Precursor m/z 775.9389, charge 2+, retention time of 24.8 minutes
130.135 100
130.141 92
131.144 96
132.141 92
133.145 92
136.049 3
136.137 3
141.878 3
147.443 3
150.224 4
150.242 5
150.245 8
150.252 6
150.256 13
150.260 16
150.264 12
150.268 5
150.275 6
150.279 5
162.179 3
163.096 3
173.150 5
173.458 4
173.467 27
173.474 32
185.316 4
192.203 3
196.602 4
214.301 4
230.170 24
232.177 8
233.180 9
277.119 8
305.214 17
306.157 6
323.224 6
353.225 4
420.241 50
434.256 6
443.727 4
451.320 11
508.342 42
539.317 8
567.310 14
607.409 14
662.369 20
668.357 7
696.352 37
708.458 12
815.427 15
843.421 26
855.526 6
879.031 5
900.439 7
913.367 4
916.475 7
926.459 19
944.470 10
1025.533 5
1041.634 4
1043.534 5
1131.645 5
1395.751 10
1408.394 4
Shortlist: {"[iTRAQ8plex]-DFEFTVGK[iTRAQ8plex]": 0.99}
Formula: C58[13C]14H111N15[15N]2O20
Mass error: +2.0 ppm
Intensity explained: 28%
Cleavages seen: 7 of 7
From protein: Fatty acid elongase 1 (ELO1, P39540)
Protein positions: 49-56
Order taken from the database: none
Ion assignments: 305.214 is cleaved tag | 420.241 is b1 | 451.320 is y1 | 508.342 is y2 | 539.317 is a2 | 567.310 is b2 | 607.409 is y3 | 668.357 is a3 | 696.352 is b3 | 708.458 is y4 | 815.427 is a4 | 843.421 is b4 | 855.526 is y5 | 916.475 is a5 | 926.459 is b5-H2O | 944.470 is b5 | 1025.533 is b6-H2O | 1043.534 is b6 | 1131.645 is y7

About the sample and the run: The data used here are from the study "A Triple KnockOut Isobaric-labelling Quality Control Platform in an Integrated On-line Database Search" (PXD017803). Sample from Saccharomyces cerevisiae. The protease here was trypsin. Fragmentation: HCD.